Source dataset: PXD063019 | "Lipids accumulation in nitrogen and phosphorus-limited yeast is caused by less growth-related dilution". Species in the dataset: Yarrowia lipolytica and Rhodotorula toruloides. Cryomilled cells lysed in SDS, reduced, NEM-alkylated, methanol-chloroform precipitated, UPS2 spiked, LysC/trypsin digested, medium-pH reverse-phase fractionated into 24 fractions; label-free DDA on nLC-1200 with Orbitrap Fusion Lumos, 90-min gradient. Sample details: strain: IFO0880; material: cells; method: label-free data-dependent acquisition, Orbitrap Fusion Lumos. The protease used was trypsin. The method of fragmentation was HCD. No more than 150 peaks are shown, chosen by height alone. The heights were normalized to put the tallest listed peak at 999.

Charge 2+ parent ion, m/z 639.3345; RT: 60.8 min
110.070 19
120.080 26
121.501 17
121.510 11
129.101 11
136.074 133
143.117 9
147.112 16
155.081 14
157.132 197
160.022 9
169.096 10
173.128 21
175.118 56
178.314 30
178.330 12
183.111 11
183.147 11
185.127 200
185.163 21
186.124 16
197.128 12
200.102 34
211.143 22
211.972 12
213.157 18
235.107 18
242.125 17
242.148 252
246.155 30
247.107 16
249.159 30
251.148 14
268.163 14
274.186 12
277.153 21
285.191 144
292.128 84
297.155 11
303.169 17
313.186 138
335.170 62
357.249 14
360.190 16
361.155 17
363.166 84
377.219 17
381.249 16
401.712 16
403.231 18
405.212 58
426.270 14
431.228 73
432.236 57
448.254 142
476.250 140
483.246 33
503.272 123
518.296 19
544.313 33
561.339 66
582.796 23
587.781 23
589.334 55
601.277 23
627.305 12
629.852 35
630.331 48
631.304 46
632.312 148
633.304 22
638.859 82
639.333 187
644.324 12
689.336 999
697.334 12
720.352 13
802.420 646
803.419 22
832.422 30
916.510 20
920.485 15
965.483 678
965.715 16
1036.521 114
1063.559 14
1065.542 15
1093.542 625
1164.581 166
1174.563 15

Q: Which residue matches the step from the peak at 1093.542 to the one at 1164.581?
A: The gap is 71.039, which matches alanine (A), residue mass 71.037.

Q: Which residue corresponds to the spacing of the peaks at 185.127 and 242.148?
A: A residue mass of 57.021, that of glycine (G), matches the observed gap of 57.021.

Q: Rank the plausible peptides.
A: LAGAYLGEAWAR - secure, 99%

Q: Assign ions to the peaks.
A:
136.074 immonium Y
157.132 a2
175.118 y1
185.127 b2
200.102 AGA internal
235.107 AY internal
242.148 b3
246.155 y2
249.159 YL-CO internal
277.153 YL internal
285.191 a4
292.128 GAY internal
313.186 b4
363.166 AGAY internal
401.712 y7++
405.212 GAYL internal
448.254 a5
476.250 b5
483.246 y8++
503.272 y4
561.339 a6
582.796 y11++
589.334 b6
630.331 p-H2O++
632.312 y5
639.333 p++
689.336 y6
802.420 y7
803.419 y7 isotope
965.483 y8
1036.521 y9
1093.542 y10
1164.581 y11

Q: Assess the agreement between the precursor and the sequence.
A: The deviation from the calculated m/z of 639.3355 is -1.5 ppm.